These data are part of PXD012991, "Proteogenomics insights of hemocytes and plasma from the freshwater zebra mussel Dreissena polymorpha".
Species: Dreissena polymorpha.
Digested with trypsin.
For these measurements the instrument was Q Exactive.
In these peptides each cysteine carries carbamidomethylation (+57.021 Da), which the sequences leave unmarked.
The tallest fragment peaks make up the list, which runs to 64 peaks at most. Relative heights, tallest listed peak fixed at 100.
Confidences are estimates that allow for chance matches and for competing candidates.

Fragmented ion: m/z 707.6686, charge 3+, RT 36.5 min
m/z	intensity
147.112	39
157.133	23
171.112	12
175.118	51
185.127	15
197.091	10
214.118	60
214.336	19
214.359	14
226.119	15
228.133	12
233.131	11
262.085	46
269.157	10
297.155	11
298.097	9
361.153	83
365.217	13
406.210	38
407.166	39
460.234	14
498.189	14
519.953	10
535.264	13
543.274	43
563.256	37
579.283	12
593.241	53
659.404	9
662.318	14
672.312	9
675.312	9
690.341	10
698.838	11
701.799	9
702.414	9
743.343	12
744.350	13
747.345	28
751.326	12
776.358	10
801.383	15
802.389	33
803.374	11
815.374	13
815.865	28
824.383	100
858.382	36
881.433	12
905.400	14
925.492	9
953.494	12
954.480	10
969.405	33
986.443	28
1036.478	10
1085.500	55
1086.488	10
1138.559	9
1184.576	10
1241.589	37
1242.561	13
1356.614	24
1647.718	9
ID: VNM(ox)IPGHDGVVQDAEHCVK
Assignment confidence: 99%
Could also be: nothing close
Modifications: oxidation on M3; Chemical formula: C88H141N27O30S2; Calculated mass: 2119.9779 Da; Mass error: +2.9 ppm; Intensity explained: 60%; Bond coverage: 15 of 18; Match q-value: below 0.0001; Protein: Propionyl-CoA carboxylase alpha chain, mitochondrial (DPMN_138067, A0A9D4JEA1); Position in protein: 160-178; Measured neutral mass: 2119.984 Da; Order not shown by the fragments: V1-N2, P5-G6, C17-V18
What each peak is: 147.11 is y1, 197.09 is b2-17, 214.12 is b2, 228.13 is int VQ, 262.09 is int NM(ox), 297.16 is b3-64, 298.10 is int HC, 361.15 is b3, 406.21 is y3, 407.17 is int PGHD, 543.27 is y4, 563.26 is int PGHDGV, 672.31 is y5, 743.34 is y6, 747.35 is y13(2+), 815.37 is y15-18(2+), 815.87 is y15-17(2+), 824.38 is y15(2+), 858.38 is y7, 969.41 is y8-17, 986.44 is y8, 1036.48 is b10, 1085.50 is y9, 1184.58 is y10, 1241.59 is y11, 1356.61 is y12